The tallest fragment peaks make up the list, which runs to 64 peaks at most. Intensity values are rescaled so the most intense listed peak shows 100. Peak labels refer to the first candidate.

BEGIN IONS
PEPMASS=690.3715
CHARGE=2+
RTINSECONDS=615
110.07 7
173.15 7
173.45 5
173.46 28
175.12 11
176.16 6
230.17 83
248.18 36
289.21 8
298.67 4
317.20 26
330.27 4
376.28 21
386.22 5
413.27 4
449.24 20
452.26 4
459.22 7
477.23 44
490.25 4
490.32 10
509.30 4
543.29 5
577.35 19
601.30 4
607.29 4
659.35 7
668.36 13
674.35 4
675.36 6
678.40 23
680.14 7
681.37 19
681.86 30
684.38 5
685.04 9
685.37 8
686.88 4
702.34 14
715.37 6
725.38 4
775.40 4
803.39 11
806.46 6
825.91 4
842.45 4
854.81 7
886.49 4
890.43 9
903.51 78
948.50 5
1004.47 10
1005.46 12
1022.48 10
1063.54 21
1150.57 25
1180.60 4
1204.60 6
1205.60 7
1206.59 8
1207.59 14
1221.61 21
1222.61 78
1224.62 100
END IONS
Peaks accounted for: y1 (376.28), y2 (490.32), y3 (577.35), y4 (678.40), y5 (806.46), y6 (903.51), y6²⁺ (452.26), y7 (1063.54), b1 (317.20), b2 (477.23), b4 (702.34), b5 (803.39), b6 (890.43), b7 (1004.47), b2-H2O (459.22), a1 (289.21), a2 (449.24), a4 (674.35), a5 (775.40), precursor-H2O²⁺ (681.37), precursor-NH3²⁺ (681.86), cleaved tag (230.17)
Ranked matches:
1) [+229.1629]-SC[+57.0215]PQTSNK[+229.1629] (confidence 99%)
Chemical formula: C51[13C]8H100N14[15N]2O19S | Precursor error: +0.3 ppm | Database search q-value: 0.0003 | Protein match: Zona pellucida-binding protein 2 (ZPBP2, Q6X784) | Protein's organism: Homo sapiens

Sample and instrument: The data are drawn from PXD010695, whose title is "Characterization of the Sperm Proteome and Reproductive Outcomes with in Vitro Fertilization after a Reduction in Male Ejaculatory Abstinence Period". Species sampled: Homo sapiens. The digest was prepared with trypsin. MS2 spectra: HCD, acquired on Orbitrap Fusion.